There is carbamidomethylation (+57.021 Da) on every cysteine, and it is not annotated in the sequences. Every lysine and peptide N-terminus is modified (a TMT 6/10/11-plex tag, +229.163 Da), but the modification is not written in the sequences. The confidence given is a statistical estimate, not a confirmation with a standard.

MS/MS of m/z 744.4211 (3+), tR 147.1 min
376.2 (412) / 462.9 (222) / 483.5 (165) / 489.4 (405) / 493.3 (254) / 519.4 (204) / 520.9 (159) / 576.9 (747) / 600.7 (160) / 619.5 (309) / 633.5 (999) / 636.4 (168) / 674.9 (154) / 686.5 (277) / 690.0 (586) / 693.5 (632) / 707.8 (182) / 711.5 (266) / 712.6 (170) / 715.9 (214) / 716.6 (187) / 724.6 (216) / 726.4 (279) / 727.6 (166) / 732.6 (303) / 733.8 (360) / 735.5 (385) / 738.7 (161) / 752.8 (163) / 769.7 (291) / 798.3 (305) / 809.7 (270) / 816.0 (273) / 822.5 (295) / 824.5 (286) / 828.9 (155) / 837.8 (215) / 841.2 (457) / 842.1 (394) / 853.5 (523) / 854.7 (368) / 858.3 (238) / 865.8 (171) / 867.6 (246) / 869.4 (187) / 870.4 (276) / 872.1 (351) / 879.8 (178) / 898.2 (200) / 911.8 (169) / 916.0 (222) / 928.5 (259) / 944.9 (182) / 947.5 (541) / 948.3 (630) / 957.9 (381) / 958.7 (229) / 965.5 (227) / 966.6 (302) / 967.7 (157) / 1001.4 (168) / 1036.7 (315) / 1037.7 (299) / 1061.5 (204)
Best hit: MQINHAIDIICGFLK, probability 99%
Formula: C95[13C]8H169N23[15N]2O25S2 | Error: +1.9 ppm | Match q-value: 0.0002 | Residues whose order the peaks leave open: M1-A6, I10-C11
What each peak is: 633.5 = b9^2, 576.9 = b8^2, 693.5 = y4, 690.0 = y10^2 or b10^2, 853.5 = y5 or b5, 376.2 = y1, 489.4 = y2, 872.1 = y13^2 or b13^2, 798.3 = b12^2, 966.6 = y6, 928.5 = b14^2, 462.9 = b6^2, 519.4 = b7^2, 636.4 = y3, 738.7 = precursor-H2O^3, 967.7 = y6 M+1

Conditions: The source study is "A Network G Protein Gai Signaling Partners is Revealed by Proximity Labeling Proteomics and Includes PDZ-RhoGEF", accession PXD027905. The sample originates from Homo sapiens. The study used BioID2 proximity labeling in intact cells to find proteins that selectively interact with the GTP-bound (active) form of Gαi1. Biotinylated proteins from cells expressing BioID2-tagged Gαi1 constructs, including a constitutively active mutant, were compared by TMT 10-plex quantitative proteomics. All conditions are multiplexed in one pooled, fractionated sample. Proteins were digested with trypsin. Setup: Orbitrap Fusion, CID. Low-resolution MS/MS; allow 0.5 m/z on fragment masses.